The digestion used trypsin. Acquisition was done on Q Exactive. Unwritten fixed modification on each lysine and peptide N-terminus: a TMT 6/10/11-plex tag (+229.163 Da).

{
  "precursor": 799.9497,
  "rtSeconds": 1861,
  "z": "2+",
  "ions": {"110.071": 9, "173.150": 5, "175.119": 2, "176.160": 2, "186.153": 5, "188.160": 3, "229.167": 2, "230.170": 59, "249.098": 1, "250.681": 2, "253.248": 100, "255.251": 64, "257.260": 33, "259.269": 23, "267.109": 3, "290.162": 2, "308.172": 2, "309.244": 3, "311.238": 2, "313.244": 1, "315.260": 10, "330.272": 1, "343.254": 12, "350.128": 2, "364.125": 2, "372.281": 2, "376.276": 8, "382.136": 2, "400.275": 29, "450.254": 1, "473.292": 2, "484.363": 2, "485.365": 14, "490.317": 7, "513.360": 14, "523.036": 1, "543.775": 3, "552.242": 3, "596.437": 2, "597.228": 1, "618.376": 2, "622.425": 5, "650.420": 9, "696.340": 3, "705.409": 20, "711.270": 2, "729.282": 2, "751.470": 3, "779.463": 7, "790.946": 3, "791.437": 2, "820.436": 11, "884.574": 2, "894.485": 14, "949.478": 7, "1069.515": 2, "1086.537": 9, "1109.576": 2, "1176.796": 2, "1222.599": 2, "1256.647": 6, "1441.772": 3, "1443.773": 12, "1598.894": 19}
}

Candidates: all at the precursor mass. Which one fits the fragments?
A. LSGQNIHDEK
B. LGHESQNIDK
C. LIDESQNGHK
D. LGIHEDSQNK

Candidate D, LGIHEDSQNK.

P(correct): 99%
Marked peaks:
110.071,immonium H
230.170,whole tag
308.172,GIH internal
315.260,a1
343.254,b1
364.125,HED-H2O internal
372.281,a2
376.276,y1
382.136,HED internal
400.275,b2
473.292,y2-NH3
485.365,a3
490.317,y2
513.360,b3
543.775,y7++
618.376,y3
622.425,a4
650.420,b4
705.409,y4
751.470,a5
779.463,b5
790.946,prec-H2O++
791.437,prec-NH3++
820.436,y5
894.485,b6
949.478,y6
1069.515,y7-NH3
1086.537,y7
1109.576,b8
1256.647,y9
1598.894,prec